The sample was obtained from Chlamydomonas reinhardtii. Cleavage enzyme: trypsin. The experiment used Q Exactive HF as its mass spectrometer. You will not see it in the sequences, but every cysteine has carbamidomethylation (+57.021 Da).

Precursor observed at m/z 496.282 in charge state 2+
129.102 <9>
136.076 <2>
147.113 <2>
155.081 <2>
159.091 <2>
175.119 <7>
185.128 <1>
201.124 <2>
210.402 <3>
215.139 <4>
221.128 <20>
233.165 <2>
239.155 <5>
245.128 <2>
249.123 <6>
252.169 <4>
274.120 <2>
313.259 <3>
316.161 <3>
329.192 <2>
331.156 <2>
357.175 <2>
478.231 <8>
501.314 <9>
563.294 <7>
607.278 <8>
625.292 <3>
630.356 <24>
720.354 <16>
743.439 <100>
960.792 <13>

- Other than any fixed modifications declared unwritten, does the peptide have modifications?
  Negative.

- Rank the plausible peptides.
  TFLENVIR
Chance of being right: 0.99
Competing matches: none found

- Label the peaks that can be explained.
    175.12 y1
  221.13 a2
  249.12 b2
  357.18 internal LEN
  501.31 y4
  630.36 y5
  743.44 y6

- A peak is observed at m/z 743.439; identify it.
  The annotation at m/z 743.439 is y6, which stands for the last 6 residues (LENVIR), charge 1+.

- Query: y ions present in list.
  y1, y4, y5 and y6.

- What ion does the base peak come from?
  The ion at m/z 743.439 is y6, corresponding to the last 6 residues (LENVIR), charge 1+.